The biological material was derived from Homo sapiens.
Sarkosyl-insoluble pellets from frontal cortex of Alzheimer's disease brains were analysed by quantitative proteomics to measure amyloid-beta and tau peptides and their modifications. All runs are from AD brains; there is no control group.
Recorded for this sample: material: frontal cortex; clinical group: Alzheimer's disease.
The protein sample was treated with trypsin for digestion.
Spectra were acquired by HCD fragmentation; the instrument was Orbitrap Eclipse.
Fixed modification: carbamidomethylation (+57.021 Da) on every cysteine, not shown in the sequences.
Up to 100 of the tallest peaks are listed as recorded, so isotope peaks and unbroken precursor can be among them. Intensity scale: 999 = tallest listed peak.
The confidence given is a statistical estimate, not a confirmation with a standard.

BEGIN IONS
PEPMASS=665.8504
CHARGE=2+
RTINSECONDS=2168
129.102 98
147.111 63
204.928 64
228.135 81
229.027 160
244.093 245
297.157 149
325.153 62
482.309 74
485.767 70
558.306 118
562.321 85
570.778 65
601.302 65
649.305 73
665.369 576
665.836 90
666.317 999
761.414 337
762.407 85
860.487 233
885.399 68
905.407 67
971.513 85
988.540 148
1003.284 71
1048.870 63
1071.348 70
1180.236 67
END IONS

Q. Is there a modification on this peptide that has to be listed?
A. No.

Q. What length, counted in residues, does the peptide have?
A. It contains 12 residues.

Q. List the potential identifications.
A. ENVQVAQSNLTK (confidence 99%)

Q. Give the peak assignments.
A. y1 = 147.111, y5 = 562.321, y7 = 761.414, y8 = 860.487, y9 = 988.540, b2 = 244.093, y1-H2O = 129.102, y9-NH3 = 971.513, y9-H2O^2 = 485.767, b3-H2O = 325.153, internal VQ = 228.135